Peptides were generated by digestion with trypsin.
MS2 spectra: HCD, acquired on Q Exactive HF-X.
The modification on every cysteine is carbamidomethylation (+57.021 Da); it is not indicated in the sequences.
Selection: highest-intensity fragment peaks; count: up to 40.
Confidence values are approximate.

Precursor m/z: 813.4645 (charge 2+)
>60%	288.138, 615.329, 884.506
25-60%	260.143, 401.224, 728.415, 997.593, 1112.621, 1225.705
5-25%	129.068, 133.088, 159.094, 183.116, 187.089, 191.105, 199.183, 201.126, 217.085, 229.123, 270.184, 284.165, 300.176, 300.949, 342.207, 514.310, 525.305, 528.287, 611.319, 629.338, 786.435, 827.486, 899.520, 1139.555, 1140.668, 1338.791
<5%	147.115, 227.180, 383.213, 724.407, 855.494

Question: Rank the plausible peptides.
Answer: TWLLDIGVLPSAQGR - 0.99

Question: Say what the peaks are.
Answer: 159.09 imm W, 199.18 internal LL-28, 201.13 internal LD-28, 227.18 internal LL, 229.12 internal LD, 260.14 a2, 270.18 internal IGV, 288.14 b2, 300.18 internal WL, 342.21 internal LLD, 383.21 b3-18, 401.22 b3, 514.31 b4, 528.29 internal WLLD, 615.33 y6, 629.34 b5, 724.41 b6-18, 728.42 y7, 827.49 y8, 884.51 y9, 997.59 y10, 1112.62 y11, 1225.71 y12, 1338.79 y13